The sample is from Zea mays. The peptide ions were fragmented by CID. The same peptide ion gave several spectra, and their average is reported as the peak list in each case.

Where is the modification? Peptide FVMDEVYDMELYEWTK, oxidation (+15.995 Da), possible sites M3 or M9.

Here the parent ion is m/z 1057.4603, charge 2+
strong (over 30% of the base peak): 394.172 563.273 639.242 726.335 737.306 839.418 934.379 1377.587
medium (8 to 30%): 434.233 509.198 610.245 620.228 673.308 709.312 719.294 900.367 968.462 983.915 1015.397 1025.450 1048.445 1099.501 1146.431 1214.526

A fit to b3 at 394.172, b6 at 737.306 and y10 at 1377.587 is obtained with M3 and not with M9. The modification is located at M3, i.e. FVM[+15.9949]DEVYDMELYEWTK.

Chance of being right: 0.99
Peak assignments: y3 = 434.233 | y4 = 563.273 | y5 = 726.335 | y6 = 839.418 | y7 = 968.462 | y8 = 1099.501 | y9 = 1214.526 | y10 = 1377.587 | y14++ = 934.379 | y15++ = 983.915 | b3 = 394.172 | b4 = 509.198 | b6 = 737.306 | b7 = 900.367 | b8 = 1015.397 | b9 = 1146.431 | y5-NH3 = 709.312 | b5-H2O = 620.228 | b6-CH4SO = 673.308 | b6-H2O = 719.294 | precursor-CH4SO++ = 1025.450 | precursor-H2O++ = 1048.445